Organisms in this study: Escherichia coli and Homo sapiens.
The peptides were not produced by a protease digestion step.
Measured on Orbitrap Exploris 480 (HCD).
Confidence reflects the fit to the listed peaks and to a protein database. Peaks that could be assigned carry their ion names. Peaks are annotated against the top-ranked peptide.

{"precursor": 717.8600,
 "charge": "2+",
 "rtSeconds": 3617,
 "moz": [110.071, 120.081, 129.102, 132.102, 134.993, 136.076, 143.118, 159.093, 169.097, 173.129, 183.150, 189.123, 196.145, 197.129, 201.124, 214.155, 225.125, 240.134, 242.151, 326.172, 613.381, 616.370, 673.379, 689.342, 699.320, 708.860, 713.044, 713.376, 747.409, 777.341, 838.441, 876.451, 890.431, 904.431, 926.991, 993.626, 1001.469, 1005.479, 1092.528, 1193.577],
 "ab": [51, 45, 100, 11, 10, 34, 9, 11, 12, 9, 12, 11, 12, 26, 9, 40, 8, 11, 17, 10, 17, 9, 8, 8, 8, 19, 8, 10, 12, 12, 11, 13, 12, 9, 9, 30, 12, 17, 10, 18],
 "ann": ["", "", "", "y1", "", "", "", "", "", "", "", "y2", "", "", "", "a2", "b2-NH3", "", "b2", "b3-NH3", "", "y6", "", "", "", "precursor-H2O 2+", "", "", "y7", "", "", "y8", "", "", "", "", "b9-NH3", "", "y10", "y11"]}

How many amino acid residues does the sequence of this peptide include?
The peptide is 13 residues long.

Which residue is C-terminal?
Leucine or isoleucine, i.e. L/I.

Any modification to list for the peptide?
No modifications to list.

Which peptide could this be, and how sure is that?
QLTSEEMKAIDGL
Certainty: 99%

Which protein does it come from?
Aldo-keto reductase family 1 member C1 (AKR1C1, Q04828, Homo sapiens), residues 287 to 299 (other genes whose proteins hold it: 1).

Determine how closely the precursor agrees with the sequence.
That is an error of -1.2 ppm, since the calculated m/z is 717.8609.

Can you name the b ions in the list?
b2.

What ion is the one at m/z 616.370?
For m/z 616.370, the assignment is y6: the last 6 residues (KAIDGL), charge 1+.